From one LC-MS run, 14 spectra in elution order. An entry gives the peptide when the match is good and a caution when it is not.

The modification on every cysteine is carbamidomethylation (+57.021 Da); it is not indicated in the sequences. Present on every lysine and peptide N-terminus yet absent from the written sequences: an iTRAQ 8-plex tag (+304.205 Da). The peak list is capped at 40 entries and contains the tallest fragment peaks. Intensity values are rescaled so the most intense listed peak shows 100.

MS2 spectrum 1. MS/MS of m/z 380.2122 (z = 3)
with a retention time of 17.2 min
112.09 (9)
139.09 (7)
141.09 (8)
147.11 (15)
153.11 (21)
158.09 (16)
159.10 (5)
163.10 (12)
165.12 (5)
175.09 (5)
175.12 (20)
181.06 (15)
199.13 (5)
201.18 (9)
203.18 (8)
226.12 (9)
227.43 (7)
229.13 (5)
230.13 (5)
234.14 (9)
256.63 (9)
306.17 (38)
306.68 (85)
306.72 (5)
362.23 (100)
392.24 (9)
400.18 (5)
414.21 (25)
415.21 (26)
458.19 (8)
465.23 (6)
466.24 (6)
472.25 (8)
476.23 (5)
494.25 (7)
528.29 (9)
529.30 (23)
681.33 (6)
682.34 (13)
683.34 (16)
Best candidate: none found

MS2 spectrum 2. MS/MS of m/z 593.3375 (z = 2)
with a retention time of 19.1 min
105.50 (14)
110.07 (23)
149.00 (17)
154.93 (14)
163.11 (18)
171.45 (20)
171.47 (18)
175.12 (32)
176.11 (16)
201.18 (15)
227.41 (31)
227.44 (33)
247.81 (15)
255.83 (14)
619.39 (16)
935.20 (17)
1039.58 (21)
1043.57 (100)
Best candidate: not identified

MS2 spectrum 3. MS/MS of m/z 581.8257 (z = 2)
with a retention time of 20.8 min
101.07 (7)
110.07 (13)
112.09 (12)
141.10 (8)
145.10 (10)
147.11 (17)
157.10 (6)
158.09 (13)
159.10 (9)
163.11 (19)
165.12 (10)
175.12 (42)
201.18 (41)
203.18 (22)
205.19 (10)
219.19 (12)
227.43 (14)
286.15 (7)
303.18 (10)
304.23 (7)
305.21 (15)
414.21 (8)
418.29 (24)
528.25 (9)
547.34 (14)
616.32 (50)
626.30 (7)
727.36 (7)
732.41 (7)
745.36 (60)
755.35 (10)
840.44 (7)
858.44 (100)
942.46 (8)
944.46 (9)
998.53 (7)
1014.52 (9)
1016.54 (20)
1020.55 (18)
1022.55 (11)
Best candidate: IEANQGAR
Conf.: leaning
Lower-ranked matches: none found
Assigned peaks: 745.36 [y7], 616.32 [y6], 175.12 [y1], 418.29 [b1], 547.34 [b2], 158.09 [y1-NH3], 112.09 [imm(R-NH3)], 303.18 [y3], 528.25 [y5-NH3], 414.21 [y4-NH3], 732.41 [b4], 727.36 [y7-H2O], 286.15 [y3-NH3], 101.07 [imm(Q)]

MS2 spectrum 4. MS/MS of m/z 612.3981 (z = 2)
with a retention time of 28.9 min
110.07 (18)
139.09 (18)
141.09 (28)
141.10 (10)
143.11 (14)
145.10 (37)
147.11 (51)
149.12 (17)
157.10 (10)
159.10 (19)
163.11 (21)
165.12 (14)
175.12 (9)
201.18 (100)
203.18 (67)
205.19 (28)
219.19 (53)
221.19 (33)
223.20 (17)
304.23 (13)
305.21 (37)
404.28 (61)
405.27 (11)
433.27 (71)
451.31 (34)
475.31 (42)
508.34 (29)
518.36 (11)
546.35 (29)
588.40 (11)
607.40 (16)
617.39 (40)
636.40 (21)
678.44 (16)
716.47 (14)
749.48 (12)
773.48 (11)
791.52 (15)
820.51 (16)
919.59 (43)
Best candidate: no peptide assigned

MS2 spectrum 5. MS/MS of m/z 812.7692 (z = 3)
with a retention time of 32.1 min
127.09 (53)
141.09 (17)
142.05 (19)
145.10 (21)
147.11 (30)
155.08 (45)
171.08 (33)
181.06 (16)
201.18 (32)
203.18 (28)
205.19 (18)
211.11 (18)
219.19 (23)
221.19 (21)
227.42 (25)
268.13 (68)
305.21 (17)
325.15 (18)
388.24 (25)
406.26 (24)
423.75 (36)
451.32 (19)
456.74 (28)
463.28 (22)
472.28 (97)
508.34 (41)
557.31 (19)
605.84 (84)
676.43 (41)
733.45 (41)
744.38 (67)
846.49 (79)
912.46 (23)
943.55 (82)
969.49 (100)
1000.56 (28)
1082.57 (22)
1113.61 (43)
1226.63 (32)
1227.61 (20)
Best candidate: not identified

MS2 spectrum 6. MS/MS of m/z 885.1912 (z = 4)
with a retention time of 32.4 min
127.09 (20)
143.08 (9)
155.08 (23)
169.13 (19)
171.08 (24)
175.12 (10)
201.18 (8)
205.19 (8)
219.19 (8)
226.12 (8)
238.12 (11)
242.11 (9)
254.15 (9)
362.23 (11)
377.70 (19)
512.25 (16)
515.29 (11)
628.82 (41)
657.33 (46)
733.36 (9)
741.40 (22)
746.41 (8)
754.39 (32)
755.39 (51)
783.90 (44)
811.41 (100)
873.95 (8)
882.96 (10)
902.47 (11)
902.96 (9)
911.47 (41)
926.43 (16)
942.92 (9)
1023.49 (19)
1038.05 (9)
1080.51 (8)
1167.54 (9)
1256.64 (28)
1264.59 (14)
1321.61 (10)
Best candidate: not identified

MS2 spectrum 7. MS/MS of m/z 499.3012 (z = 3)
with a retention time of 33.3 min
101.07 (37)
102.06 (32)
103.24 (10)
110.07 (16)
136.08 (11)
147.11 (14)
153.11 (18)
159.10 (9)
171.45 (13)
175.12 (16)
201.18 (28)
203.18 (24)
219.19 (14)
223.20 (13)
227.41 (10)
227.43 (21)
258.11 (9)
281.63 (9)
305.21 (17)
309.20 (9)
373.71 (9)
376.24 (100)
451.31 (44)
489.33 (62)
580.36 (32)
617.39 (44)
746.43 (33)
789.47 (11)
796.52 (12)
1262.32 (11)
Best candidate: AIQEAVEK
Conf.: fairly confident
Lower-ranked matches: none found
Assigned peaks: 376.24 [b1], 489.33 [b2], 617.39 [b3], 451.31 [y1], 101.07 [imm(Q)], 746.43 [b4], 580.36 [y2], 102.06 [imm(E)], 305.21 [cleaved tag]

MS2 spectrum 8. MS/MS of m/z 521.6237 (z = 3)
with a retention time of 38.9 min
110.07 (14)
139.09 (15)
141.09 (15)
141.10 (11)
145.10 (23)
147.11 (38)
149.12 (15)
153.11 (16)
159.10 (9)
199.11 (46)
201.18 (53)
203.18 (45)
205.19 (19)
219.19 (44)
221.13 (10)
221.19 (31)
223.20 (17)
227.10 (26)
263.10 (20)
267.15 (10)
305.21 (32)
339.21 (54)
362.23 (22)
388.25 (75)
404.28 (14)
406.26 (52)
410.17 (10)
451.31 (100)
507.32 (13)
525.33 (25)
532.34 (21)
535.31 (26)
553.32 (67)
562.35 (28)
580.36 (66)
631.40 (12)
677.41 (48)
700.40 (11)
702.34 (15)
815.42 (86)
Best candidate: TFFDAPEK
Conf.: confident
Lower-ranked matches: none found
Assigned peaks: 451.31 [y1], 815.42 [b4], 553.32 [b2], 580.36 [y2], 339.21 [y3^2+], 406.26 [b1], 677.41 [y3], 199.11 [int PE-CO], 305.21 [cleaved tag], 562.35 [y2-H2O], 535.31 [b2-H2O], 227.10 [int PE], 525.33 [a2], 263.10 [int FD], 700.40 [b3]

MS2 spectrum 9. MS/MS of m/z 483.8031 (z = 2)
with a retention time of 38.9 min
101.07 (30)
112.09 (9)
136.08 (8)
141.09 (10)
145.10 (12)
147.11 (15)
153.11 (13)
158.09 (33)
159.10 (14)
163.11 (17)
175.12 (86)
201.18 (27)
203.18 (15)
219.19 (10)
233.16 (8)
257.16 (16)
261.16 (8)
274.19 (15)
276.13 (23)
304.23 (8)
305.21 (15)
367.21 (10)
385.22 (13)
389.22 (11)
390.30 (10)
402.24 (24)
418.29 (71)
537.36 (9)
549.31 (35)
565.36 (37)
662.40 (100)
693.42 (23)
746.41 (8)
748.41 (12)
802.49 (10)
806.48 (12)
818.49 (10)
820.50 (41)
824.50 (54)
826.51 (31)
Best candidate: unidentified

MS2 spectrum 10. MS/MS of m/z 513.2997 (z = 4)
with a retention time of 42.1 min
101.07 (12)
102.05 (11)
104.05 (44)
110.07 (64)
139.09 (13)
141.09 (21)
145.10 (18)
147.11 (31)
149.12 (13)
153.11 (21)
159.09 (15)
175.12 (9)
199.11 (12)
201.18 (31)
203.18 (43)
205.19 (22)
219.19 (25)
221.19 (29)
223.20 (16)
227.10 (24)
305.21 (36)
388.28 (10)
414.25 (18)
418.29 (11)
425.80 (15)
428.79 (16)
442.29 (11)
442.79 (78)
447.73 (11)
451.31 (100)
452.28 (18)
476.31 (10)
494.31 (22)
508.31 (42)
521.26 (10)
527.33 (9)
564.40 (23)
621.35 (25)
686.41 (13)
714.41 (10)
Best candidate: FKMPEMNIK
Conf.: leaning
Lower-ranked matches: none found
Assigned peaks: 451.31 [y1], 442.79 [b2^2+], 104.05 [imm(M)], 508.31 [b3^2+], 305.21 [cleaved tag], 621.35 [b5^2+], 564.40 [y2], 452.28 [b1], 102.05 [imm(E)]

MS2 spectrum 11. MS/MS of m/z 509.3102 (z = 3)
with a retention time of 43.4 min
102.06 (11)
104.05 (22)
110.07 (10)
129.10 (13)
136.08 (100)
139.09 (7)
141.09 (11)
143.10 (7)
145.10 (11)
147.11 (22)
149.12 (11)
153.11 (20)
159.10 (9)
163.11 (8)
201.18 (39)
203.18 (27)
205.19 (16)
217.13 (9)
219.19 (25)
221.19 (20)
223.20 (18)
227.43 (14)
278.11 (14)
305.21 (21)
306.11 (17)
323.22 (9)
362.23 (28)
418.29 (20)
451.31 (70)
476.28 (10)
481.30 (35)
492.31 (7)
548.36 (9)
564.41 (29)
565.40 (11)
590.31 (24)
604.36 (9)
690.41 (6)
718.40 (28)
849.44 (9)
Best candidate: LGENMILK
Conf.: fairly confident
Lower-ranked matches: none found
Assigned peaks: 451.31 [y1], 564.41 [y2], 718.40 [b4], 104.05 [imm(M)], 418.29 [b1], 102.06 [imm(E)], 604.36 [b3], 849.44 [b5]

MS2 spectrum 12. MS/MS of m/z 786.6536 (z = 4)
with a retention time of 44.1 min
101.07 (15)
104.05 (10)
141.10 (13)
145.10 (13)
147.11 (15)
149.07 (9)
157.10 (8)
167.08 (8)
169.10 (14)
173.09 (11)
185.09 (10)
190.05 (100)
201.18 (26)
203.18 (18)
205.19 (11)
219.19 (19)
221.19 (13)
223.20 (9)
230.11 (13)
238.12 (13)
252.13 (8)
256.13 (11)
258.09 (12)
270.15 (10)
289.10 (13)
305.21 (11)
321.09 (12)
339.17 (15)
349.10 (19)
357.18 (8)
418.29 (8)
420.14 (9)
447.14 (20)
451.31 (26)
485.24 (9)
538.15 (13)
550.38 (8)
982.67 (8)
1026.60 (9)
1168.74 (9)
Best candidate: no reliable match

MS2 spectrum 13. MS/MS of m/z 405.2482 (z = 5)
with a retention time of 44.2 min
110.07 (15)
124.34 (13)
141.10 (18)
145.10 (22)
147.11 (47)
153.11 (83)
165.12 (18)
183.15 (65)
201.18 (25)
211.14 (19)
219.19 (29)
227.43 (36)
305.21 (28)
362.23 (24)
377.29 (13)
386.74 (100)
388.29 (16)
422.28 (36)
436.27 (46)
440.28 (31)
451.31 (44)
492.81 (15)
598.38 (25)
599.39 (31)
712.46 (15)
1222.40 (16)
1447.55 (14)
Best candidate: no confident match

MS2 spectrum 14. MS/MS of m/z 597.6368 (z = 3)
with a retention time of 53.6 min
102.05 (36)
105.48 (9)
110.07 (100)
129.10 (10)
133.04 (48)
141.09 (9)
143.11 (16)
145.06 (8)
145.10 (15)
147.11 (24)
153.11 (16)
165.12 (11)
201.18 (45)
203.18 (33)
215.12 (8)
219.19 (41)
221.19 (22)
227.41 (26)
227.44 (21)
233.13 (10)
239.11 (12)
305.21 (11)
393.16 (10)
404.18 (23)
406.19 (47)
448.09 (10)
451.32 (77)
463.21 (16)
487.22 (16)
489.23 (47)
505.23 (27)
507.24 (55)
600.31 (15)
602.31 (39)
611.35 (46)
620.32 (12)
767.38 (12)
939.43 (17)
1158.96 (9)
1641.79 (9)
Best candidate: no peptide assigned

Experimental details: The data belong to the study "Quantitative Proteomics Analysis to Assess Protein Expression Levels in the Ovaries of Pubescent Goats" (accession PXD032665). The origin of the sample is Capra hircus. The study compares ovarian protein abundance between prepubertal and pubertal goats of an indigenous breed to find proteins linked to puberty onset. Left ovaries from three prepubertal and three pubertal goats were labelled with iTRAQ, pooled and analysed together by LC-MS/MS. Conditions of this sample: strain: Anhui white goat; material: ovary; itraq mix: prepubertal and pubertal ovaries. enzyme=trypsin. The spectra were recorded on Q Exactive HF.